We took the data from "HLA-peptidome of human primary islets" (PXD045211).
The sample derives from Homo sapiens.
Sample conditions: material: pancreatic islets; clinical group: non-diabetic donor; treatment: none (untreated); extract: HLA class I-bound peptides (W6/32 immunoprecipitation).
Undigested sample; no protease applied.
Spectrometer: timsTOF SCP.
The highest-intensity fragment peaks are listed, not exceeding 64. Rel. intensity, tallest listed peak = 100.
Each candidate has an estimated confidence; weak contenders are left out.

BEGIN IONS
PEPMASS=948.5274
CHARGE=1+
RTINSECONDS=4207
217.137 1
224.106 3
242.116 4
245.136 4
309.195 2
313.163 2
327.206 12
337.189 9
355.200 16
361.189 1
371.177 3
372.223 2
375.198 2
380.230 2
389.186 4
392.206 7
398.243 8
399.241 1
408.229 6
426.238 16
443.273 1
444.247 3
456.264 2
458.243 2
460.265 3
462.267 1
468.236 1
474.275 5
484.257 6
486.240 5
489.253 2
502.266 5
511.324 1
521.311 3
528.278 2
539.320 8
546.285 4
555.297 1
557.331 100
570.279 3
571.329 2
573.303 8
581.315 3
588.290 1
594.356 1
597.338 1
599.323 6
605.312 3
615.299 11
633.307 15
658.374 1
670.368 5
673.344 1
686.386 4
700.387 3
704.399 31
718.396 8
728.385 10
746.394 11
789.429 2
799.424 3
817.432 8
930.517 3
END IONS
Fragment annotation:
| m/z | ion |
|---|---|
| 557.331 | y6 |
| 704.399 | y7 |
| 245.136 | b2 |
| 392.206 | b3 |
| 489.253 | b4 |
| 546.285 | b5 |
| 633.307 | b6 |
| 746.394 | b7 |
| 817.432 | b8 |
| 539.320 | y6-H2O |
| 686.386 | y7-H2O |
| 528.278 | b5-H2O |
| 615.299 | b6-H2O |
| 728.385 | b7-H2O |
| 799.424 | b8-H2O |
| 217.137 | a2 |
| 605.312 | a6 |
| 718.396 | a7 |
| 789.429 | a8 |
| 930.517 | precursor-H2O |
| 224.106 | PGS-H2O internal |
| 242.116 | PGS internal |
| 355.200 | PGSI internal |
| 389.186 | FPGS internal |
| 426.238 | PGSIA internal |
Best match: MLFPGSIAL
Match probability: 0.99
Chemical formula: C45H73N9O11S
Monoisotopic mass: 947.5150 Da
Error: +5.4 ppm
Bond coverage: 7 of 8
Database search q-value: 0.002
Neutral mass: 947.520 Da